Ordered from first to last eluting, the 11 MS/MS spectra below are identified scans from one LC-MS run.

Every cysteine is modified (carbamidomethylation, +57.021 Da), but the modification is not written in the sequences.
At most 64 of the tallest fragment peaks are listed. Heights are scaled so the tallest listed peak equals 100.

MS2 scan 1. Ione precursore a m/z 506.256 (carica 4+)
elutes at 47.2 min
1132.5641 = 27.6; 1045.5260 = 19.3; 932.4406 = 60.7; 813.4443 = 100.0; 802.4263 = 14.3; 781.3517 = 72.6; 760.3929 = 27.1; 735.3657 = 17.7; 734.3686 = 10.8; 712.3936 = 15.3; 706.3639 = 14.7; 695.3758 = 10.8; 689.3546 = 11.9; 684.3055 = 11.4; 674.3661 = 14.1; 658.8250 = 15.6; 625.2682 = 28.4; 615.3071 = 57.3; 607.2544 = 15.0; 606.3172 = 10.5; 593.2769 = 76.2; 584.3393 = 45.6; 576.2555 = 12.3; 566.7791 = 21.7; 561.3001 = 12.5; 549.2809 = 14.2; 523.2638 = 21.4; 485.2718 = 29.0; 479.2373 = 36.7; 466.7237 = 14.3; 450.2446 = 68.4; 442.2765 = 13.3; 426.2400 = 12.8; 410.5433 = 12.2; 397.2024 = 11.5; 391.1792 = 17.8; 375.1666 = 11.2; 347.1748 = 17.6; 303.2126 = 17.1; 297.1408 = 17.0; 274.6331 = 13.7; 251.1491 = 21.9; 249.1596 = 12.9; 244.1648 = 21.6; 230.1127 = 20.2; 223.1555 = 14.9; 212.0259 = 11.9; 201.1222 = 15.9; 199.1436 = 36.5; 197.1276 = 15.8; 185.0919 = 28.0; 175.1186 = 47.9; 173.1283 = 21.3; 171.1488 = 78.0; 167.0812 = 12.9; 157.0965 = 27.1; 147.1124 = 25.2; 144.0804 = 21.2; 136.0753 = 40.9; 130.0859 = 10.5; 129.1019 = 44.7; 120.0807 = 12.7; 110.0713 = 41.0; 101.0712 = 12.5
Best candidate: HINNNLSPSLGDAQEEKR
ID confidence: 99%
Theoretical neutral mass: 2020.9926 Da; Measured neutral mass: 2020.995 Da
Fragment assignments: [(593.2769, "b5"), (932.4406, "y8"), (615.3071, "y11²⁺"), (175.1186, "y1"), (110.0713, "H immonium"), (479.2373, "b4"), (1132.5641, "y10"), (760.3929, "y6"), (251.1491, "b2"), (566.7791, "y10²⁺"), (523.2638, "y9²⁺"), (1045.5260, "y9"), (303.2126, "y2"), (297.1408, "b5²⁺"), (658.8250, "y12²⁺"), (223.1555, "a2"), (706.3639, "b6"), (466.7237, "y8²⁺"), (101.0712, "Q immonium"), (561.3001, "y4"), (576.2555, "b5-NH3"), (410.5433, "y11³⁺"), (689.3546, "y5"), (397.2024, "b7²⁺")]

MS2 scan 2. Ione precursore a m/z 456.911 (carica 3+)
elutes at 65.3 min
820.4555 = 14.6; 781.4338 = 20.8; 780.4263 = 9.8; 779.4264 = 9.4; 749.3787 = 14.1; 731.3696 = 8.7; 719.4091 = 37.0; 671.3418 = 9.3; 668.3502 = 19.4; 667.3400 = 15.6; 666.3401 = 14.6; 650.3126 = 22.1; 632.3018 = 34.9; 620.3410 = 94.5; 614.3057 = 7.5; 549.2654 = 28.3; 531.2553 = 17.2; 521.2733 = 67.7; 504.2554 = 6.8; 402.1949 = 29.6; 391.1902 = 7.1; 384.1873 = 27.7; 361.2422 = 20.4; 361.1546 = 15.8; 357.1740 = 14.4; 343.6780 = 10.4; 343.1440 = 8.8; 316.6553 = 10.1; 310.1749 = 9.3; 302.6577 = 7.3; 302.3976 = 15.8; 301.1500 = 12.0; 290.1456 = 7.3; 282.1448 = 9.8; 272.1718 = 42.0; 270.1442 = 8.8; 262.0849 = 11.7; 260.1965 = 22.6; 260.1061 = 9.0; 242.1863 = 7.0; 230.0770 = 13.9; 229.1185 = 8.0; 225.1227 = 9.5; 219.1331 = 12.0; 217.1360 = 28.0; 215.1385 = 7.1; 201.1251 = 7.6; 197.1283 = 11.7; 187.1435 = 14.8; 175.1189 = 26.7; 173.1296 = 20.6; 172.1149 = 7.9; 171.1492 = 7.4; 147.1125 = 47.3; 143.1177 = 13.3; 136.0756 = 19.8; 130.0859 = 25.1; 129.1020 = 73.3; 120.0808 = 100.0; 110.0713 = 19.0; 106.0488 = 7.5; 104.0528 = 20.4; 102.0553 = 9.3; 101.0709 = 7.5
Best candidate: KGDTFTVVCTIK
ID confidence: 99%
Theoretical neutral mass: 1367.7119 Da; Measured neutral mass: 1367.711 Da
Fragment assignments: [(120.0808, "F immonium"), (620.3410, "y5"), (129.1020, "y1-H2O"), (521.2733, "y4"), (147.1125, "y1"), (719.4091, "y6"), (632.3018, "b6-H2O"), (402.1949, "b4"), (549.2654, "b5"), (384.1873, "b4-H2O"), (130.0859, "y1-NH3"), (260.1965, "y2"), (650.3126, "b6"), (173.1296, "internal-TV-CO"), (361.2422, "y3"), (531.2553, "b5-H2O"), (361.1546, "internal-VCT"), (187.1435, "internal-TI-CO"), (820.4555, "y7"), (749.3787, "b7"), (301.1500, "b3"), (197.1283, "internal-TI-H2O"), (262.0849, "internal-CT"), (316.6553, "b6-H2O²⁺"), (260.1061, "internal-VC"), (343.1440, "internal-VCT-H2O"), (731.3696, "b7-H2O"), (201.1251, "internal-TV"), (215.1385, "internal-TI"), (242.1863, "y2-H2O")]

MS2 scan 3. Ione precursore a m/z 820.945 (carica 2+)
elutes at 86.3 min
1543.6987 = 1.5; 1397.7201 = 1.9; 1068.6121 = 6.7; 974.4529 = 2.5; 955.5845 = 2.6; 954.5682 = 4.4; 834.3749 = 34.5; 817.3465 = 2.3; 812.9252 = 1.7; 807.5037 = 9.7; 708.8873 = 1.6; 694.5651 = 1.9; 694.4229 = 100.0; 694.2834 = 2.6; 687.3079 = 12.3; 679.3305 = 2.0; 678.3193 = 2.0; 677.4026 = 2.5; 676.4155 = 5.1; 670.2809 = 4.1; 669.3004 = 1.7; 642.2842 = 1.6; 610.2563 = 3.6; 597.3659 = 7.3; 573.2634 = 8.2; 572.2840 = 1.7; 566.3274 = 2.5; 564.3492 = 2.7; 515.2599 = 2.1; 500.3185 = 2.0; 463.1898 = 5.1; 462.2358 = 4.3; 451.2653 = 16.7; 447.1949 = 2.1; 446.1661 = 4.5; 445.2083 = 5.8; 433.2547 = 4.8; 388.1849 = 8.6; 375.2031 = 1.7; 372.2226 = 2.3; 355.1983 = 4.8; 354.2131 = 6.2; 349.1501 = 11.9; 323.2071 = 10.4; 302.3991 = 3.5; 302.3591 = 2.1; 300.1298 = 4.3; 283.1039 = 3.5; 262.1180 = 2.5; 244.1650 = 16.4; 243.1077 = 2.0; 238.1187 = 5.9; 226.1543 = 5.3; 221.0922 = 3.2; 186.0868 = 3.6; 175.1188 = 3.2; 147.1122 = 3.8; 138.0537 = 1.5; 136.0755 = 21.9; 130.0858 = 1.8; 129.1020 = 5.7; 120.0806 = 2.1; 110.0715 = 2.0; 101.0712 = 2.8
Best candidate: [Gln->pyro-Glu]-QIYGQNFIPPKQPK
ID confidence: 99%
Theoretical neutral mass: 1639.8722 Da; Measured neutral mass: 1639.875 Da
Fragment assignments: [(694.4229, "y6"), (834.3749, "b7"), (136.0755, "Y immonium"), (451.2653, "internal-PPKQ"), (244.1650, "y2"), (687.3079, "b6"), (349.1501, "internal-YGQ"), (323.2071, "internal-PPK"), (807.5037, "y7"), (388.1849, "b3"), (573.2634, "b5"), (597.3659, "y5"), (1068.6121, "y9"), (354.2131, "y3-H2O"), (445.2083, "b4"), (129.1020, "y1-H2O"), (226.1543, "y2-H2O"), (463.1898, "internal-YGQN"), (355.1983, "y3-NH3"), (954.5682, "y8"), (300.1298, "internal-GQN"), (462.2358, "internal-IYGQ"), (670.2809, "b6-NH3"), (147.1122, "y1"), (186.0868, "internal-GQ"), (221.0922, "internal-YG"), (101.0712, "Q immonium"), (955.5845, "y8 M+1"), (262.1180, "internal-NF"), (677.4026, "y6-NH3"), (372.2226, "y3"), (817.3465, "b7-NH3"), (120.0806, "F immonium"), (447.1949, "internal-GQNF"), (500.3185, "y4"), (243.1077, "internal-QN"), (1397.7201, "b12"), (130.0858, "y1-NH3"), (669.3004, "b6-H2O"), (375.2031, "internal-NFI"), (708.8873, "y12²⁺")]

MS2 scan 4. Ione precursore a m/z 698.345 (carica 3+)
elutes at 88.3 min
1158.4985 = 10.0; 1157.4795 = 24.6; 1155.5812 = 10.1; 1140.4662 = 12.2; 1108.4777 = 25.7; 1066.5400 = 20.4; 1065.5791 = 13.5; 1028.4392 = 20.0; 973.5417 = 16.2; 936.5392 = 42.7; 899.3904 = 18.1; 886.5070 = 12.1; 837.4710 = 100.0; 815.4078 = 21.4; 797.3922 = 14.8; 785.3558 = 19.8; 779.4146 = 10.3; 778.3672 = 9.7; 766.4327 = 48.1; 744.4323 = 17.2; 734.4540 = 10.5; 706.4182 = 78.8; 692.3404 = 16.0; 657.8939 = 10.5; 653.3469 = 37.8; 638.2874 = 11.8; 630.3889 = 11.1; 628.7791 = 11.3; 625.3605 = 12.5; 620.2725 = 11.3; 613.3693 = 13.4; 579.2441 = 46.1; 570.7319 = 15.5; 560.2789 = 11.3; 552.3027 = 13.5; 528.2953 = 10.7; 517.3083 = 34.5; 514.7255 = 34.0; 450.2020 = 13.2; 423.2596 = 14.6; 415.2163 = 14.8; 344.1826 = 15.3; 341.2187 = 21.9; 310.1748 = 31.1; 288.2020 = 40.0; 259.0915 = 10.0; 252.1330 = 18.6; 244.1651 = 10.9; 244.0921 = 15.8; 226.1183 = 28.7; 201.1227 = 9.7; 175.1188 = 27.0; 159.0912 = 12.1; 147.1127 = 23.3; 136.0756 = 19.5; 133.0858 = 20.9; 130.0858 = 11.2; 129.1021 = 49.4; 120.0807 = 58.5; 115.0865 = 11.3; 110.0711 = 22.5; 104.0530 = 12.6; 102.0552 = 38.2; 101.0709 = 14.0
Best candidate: KHENEFNEEVALTEIYK
ID confidence: 99%
Theoretical neutral mass: 2092.0113 Da; Measured neutral mass: 2092.013 Da
Fragment assignments: [(837.4710, "y7"), (120.0807, "F immonium"), (129.1021, "y1-H2O"), (766.4327, "y6"), (579.2441, "b9²⁺"), (936.5392, "y8"), (102.0552, "E immonium"), (653.3469, "y5"), (514.7255, "b8²⁺"), (310.1748, "y2"), (1157.4795, "b9"), (147.1127, "y1"), (110.0711, "H immonium"), (1028.4392, "b8"), (785.3558, "b6"), (136.0756, "Y immonium"), (899.3904, "b7"), (692.3404, "precursor-H2O³⁺"), (244.0921, "internal-EN"), (570.7319, "b9-NH3²⁺"), (344.1826, "internal-LTE"), (415.2163, "internal-ALTE"), (423.2596, "y3"), (1065.5791, "y9"), (552.3027, "y4"), (450.2020, "b7²⁺"), (1140.4662, "b9-NH3"), (638.2874, "b5"), (628.7791, "b10²⁺"), (620.2725, "b5-H2O"), (130.0858, "y1-NH3"), (1158.4985, "b9 M+1"), (259.0915, "internal-EE")]

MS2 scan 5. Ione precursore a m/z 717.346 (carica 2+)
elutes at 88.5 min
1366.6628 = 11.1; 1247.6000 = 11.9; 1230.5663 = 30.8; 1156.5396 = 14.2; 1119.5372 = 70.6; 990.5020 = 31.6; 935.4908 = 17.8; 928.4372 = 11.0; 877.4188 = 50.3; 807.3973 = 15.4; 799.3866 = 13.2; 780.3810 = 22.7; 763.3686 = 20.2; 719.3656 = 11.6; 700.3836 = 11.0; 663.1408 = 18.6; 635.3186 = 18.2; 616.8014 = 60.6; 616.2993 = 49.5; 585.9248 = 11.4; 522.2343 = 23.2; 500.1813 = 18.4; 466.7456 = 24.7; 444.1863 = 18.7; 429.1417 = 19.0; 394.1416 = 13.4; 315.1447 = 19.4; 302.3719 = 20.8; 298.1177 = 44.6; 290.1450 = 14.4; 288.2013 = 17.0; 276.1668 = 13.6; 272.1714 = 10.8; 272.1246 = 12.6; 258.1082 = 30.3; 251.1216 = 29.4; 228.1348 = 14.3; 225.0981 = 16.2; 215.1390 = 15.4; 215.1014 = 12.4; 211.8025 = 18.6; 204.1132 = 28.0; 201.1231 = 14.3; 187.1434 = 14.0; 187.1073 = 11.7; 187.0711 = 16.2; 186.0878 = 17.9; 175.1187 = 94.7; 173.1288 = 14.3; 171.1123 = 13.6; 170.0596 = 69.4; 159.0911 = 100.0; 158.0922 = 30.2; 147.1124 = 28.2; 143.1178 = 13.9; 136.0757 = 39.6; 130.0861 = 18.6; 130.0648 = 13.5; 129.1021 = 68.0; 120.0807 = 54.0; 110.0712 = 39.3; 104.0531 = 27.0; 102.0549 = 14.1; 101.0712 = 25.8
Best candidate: WQELNQLTMDR
ID confidence: 99%
Theoretical neutral mass: 1432.6769 Da; Measured neutral mass: 1432.677 Da
Fragment assignments: [(159.0911, "W immonium"), (175.1187, "y1"), (1119.5372, "y9"), (877.4188, "y7"), (298.1177, "b2-NH3"), (990.5020, "y8"), (1230.5663, "y10-NH3"), (158.0922, "y1-NH3"), (104.0531, "M immonium"), (101.0712, "Q immonium"), (522.2343, "y4"), (763.3686, "y6"), (315.1447, "b2"), (444.1863, "b3"), (635.3186, "y5"), (290.1450, "y2"), (102.0549, "E immonium"), (1247.6000, "y10")]

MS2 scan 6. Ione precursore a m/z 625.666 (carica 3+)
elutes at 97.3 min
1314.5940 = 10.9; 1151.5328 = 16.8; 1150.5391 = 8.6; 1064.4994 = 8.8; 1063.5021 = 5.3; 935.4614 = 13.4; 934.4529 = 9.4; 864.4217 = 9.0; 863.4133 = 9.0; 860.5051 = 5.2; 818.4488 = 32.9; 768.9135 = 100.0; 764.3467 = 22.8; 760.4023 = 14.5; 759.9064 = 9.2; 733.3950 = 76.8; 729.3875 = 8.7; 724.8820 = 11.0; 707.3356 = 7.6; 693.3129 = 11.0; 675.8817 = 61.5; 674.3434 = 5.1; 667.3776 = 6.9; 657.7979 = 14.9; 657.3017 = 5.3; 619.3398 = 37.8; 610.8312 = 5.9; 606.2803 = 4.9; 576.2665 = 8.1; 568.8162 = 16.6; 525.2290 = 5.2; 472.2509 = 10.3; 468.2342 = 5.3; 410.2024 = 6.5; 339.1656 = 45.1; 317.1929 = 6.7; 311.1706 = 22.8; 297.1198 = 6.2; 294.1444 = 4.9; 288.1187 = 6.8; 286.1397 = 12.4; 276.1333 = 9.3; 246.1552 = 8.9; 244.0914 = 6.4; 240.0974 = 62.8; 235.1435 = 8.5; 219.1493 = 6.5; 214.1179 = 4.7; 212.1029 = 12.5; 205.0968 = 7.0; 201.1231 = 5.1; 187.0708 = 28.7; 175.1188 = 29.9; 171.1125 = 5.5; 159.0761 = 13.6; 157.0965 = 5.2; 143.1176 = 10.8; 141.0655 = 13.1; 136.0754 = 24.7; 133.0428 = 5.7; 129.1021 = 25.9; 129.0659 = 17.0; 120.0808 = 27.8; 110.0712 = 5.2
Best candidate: [Gln->pyro-Glu]-QQVADLTAQLHELNRR
ID confidence: 90%
Theoretical neutral mass: 1873.9759 Da; Measured neutral mass: 1873.976 Da
Fragment assignments: [(768.9135, "y13²⁺"), (733.3950, "y12²⁺"), (240.0974, "b2"), (675.8817, "y11²⁺"), (339.1656, "b3"), (619.3398, "y10²⁺"), (818.4488, "y14²⁺"), (175.1188, "y1"), (187.0708, "internal-AD"), (311.1706, "a3"), (568.8162, "y9²⁺"), (760.4023, "y13-NH3²⁺"), (159.0761, "internal-AD-CO"), (212.1029, "a2"), (286.1397, "internal-VAD"), (724.8820, "y12-NH3²⁺"), (143.1176, "internal-VA-CO"), (759.9064, "y13-H2O²⁺"), (410.2024, "b4"), (610.8312, "y10-NH3²⁺"), (171.1125, "internal-VA"), (110.0712, "H immonium"), (525.2290, "b5")]

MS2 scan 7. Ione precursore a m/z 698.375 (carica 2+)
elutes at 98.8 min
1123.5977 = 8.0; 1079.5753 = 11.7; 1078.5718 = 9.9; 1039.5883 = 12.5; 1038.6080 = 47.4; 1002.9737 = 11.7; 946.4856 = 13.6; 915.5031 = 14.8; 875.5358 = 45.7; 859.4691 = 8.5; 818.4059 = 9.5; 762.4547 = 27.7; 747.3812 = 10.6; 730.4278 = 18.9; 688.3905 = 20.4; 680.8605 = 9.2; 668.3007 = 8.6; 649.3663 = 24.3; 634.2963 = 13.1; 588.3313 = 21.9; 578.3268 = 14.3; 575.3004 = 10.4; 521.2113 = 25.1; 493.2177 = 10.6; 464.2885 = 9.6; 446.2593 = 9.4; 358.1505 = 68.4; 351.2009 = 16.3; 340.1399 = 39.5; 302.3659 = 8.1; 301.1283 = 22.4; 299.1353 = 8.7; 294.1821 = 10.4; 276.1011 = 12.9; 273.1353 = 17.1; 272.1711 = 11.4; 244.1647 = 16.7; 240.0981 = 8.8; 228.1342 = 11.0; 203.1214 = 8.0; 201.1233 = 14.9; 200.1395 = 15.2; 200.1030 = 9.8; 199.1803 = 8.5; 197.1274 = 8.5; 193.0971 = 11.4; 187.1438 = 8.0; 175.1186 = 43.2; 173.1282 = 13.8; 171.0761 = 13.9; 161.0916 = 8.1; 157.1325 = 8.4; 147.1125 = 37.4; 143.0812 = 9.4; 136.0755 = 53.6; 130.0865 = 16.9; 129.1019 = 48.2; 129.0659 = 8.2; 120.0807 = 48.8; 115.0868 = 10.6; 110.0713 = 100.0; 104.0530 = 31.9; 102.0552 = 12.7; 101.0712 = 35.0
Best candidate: GYHYIIANLGFK
ID confidence: 99%
Theoretical neutral mass: 1394.7347 Da; Measured neutral mass: 1394.735 Da
Fragment assignments: [(110.0713, "H immonium"), (358.1505, "b3"), (136.0755, "Y immonium"), (120.0807, "F immonium"), (129.1019, "y1-H2O"), (1038.6080, "y9"), (875.5358, "y8"), (340.1399, "b3-H2O"), (147.1125, "y1"), (762.4547, "y7"), (521.2113, "b4"), (649.3663, "y6"), (301.1283, "internal-YH"), (588.3313, "y10²⁺"), (273.1353, "internal-YH-CO"), (130.0865, "y1-NH3"), (351.2009, "y3"), (200.1395, "internal-NL-CO"), (578.3268, "y5"), (634.2963, "b5"), (193.0971, "a2"), (228.1342, "internal-NL"), (747.3812, "b6"), (493.2177, "a4"), (294.1821, "y2"), (464.2885, "y4"), (818.4059, "b7")]

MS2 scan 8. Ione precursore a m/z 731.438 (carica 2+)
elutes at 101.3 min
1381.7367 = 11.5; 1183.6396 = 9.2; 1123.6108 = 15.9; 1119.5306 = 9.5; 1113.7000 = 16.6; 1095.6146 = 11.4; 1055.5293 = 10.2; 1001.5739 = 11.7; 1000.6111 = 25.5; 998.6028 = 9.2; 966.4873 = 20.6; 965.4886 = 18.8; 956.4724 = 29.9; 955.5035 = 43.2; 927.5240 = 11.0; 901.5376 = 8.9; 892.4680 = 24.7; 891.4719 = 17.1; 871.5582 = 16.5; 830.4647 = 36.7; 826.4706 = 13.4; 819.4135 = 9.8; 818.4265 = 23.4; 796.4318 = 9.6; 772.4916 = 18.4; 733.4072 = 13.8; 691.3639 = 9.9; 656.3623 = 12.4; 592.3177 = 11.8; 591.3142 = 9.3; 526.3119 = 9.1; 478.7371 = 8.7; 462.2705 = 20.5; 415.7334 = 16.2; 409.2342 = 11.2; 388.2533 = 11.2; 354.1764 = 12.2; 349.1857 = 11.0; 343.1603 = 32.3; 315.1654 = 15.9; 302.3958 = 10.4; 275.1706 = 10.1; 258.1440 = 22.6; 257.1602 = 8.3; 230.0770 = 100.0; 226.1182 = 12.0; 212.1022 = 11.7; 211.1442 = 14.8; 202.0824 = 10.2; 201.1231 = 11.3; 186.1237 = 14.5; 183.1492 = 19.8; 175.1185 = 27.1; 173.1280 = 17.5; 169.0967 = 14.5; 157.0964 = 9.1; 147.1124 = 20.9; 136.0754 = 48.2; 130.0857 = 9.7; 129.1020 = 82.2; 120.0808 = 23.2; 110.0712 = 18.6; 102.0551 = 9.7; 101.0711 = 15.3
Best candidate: YGKLEVASLLLQK
ID confidence: 99%
Theoretical neutral mass: 1460.8603 Da; Measured neutral mass: 1460.861 Da
Fragment assignments: [(129.1020, "y1-H2O"), (136.0754, "Y immonium"), (1000.6111, "y9"), (258.1440, "y2-NH3"), (147.1124, "y1"), (462.2705, "b4"), (772.4916, "y7"), (871.5582, "y8"), (101.0711, "Q immonium"), (388.2533, "y3"), (349.1857, "b3"), (275.1706, "y2"), (102.0551, "E immonium"), (130.0857, "y1-NH3"), (591.3142, "b5"), (257.1602, "y2-H2O")]
Probably co-isolated: RLLEGSLGEPAPLPLPTPQQPPAGVPHR (4+), giving y1 175.1185, y3 409.2342, b6 656.3623, y7 733.4072, b8 826.4706, y8 830.4647, b11 1123.6108, y11 1183.6396, y13 1381.7367

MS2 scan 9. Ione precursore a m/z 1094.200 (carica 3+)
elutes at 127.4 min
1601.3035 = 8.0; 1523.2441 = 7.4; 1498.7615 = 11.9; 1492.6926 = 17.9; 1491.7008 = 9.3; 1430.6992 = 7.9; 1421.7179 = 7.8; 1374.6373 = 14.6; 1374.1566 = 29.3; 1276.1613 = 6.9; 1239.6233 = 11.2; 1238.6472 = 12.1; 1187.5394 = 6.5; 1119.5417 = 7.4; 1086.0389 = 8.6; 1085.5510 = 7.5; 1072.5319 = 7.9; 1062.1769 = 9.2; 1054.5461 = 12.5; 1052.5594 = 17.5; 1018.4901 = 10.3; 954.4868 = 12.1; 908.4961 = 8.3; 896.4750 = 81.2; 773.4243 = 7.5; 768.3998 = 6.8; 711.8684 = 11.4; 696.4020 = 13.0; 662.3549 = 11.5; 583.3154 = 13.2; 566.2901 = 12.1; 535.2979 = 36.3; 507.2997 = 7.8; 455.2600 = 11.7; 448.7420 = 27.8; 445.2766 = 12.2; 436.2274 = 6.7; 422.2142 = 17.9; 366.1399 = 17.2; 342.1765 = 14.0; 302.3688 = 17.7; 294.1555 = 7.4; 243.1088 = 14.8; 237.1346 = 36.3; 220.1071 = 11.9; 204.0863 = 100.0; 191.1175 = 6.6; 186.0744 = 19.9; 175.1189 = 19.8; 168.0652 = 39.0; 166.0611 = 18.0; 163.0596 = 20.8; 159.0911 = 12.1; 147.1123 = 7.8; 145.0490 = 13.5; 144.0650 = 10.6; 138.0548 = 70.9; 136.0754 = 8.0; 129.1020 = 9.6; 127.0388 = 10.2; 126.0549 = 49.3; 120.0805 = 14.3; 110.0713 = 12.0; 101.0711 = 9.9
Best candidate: VHGQLPLYGMTIEESEEEWGVPHCLTLR
ID confidence: 90%
Theoretical neutral mass: 3279.5693 Da; Measured neutral mass: 3279.578 Da
Fragment assignments: [(896.4750, "y7"), (237.1346, "b2"), (535.2979, "b5"), (448.7420, "y7²⁺"), (175.1189, "y1"), (422.2142, "b4"), (1052.5594, "y9"), (159.0911, "W immonium"), (1238.6472, "y10"), (110.0713, "H immonium"), (101.0711, "Q immonium"), (908.4961, "b8"), (136.0754, "Y immonium"), (1421.7179, "b13-H2O"), (507.2997, "a5"), (294.1555, "b3"), (436.2274, "internal-HGQL")]

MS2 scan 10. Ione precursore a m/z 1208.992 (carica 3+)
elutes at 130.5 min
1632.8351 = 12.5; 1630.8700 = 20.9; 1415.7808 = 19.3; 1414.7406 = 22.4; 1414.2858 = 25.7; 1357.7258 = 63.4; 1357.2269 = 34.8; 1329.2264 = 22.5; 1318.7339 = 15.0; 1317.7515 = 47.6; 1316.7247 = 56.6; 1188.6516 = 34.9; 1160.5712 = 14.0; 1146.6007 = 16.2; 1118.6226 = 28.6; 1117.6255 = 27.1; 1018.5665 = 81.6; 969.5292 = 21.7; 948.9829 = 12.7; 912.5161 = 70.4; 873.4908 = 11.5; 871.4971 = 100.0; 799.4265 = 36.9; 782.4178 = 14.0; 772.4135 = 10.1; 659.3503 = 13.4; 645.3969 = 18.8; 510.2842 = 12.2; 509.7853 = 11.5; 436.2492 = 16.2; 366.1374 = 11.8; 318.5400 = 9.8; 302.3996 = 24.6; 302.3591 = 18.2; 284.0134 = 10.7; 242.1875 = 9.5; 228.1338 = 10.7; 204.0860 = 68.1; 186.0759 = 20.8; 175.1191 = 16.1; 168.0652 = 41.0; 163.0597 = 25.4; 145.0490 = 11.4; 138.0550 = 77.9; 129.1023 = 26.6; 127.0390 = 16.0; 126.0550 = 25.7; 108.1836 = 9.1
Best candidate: IKQDSNLIGPEGGVLSSTVVSQVQAVFPEGALTKR
ID confidence: 90%
Theoretical neutral mass: 3623.9523 Da; Measured neutral mass: 3623.954 Da
Fragment assignments: [(871.4971, "y8"), (1018.5665, "y9"), (912.5161, "b8"), (1357.7258, "y27²⁺ M+1"), (1316.7247, "y12"), (799.4265, "b7"), (1188.6516, "y11"), (1357.2269, "y27²⁺"), (1118.6226, "y10 M+1"), (1117.6255, "y10"), (969.5292, "b9"), (1630.8700, "y15"), (1415.7808, "y13"), (645.3969, "y6"), (1146.6007, "b23-NH3²⁺"), (436.2492, "y8²⁺"), (175.1191, "y1"), (782.4178, "b7-NH3"), (510.2842, "y9²⁺ M+1"), (509.7853, "y9²⁺"), (228.1338, "internal-NL"), (772.4135, "y14²⁺"), (242.1875, "b2")]

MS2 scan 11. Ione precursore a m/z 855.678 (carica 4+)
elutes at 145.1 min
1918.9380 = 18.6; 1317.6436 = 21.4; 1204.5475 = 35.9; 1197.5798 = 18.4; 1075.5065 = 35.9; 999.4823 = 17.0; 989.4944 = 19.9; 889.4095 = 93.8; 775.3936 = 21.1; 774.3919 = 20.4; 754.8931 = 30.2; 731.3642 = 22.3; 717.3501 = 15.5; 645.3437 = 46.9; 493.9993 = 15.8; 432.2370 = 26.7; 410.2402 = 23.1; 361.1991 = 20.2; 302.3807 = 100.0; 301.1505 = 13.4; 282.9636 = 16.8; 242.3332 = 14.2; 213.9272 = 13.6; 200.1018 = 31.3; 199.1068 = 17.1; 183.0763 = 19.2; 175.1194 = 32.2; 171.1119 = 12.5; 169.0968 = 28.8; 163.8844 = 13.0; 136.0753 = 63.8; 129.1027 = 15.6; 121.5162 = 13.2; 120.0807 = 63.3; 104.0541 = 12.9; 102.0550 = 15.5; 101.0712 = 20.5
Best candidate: AQTPIEEFTPTPAFPALQYLESVDEGGVAWR
ID confidence: 90%
Theoretical neutral mass: 3418.6721 Da; Measured neutral mass: 3418.683 Da
Fragment assignments: [(889.4095, "y8"), (136.0753, "Y immonium"), (120.0807, "F immonium"), (645.3437, "y6"), (1075.5065, "y10"), (1204.5475, "y11"), (175.1194, "y1"), (200.1018, "b2"), (169.0968, "internal-PA"), (432.2370, "y3"), (410.2402, "internal-PALQ"), (1317.6436, "y12"), (101.0712, "Q immonium"), (774.3919, "y7"), (361.1991, "y2"), (183.0763, "b2-NH3"), (1197.5798, "b11-H2O"), (199.1068, "internal-TP"), (999.4823, "b9-H2O"), (717.3501, "internal-PIEEFT"), (102.0550, "E immonium"), (301.1505, "b3"), (171.1119, "internal-VA")]

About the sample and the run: Species in the dataset: Mus musculus and Rattus norvegicus. Proteins were proteolysed with trypsin. Fragmentation | HCD.